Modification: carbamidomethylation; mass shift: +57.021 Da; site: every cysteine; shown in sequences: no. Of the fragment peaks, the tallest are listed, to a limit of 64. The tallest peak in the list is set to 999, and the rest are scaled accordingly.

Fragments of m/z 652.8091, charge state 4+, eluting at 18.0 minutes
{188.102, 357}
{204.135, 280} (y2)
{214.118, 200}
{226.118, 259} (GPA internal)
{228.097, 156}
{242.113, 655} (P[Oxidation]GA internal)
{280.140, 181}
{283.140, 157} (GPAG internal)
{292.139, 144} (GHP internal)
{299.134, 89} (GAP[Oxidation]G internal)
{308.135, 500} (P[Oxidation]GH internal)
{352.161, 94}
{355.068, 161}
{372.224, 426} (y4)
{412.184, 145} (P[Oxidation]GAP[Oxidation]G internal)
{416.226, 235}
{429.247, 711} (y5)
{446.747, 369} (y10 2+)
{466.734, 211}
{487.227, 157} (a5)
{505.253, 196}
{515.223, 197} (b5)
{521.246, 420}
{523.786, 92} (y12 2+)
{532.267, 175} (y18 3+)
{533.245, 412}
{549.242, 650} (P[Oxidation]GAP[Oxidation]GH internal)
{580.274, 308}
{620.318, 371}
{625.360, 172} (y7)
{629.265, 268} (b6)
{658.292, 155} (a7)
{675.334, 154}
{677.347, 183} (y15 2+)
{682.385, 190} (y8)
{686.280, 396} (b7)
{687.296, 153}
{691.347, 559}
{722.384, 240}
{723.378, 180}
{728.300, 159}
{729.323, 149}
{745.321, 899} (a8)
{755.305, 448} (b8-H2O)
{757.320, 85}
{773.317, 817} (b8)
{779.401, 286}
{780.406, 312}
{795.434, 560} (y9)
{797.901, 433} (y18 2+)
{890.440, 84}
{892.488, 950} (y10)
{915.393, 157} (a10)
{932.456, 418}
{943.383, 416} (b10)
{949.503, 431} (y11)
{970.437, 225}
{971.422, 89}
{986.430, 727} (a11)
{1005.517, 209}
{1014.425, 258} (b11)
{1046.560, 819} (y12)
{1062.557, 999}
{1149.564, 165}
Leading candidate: GDRGENGSP[Oxidation]GAP[Oxidation]GAP[Oxidation]GHPGPP[Oxidation]GPVGPAGK
Confidence in the match: tentative
Next best: GDRGENGSP[Oxidation]GAP[Oxidation]GAPGHP[Oxidation]GPP[Oxidation]GPVGPAGK (speculative)
Measured neutral mass: 2607.207 Da

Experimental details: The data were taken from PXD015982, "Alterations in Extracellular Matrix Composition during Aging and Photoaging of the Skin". This one is from Homo sapiens. The study examines how intrinsic aging and photoaging change the proteomic composition of the human dermal extracellular matrix. Skin from six donors in two groups (likely young and aged) was sampled at the hip, the inner arm (sun-protected) and the forearm (sun-exposed). Each sample was split into sequential cellular, soluble ECM and insoluble ECM fractions, which were analysed separately. Sample details: material: skin, forearm (sun-exposed); extract: insoluble ECM fraction (CNBr digest). Proteolytic enzyme: trypsin. Spectra were recorded on LTQ Orbitrap Velos using HCD fragmentation.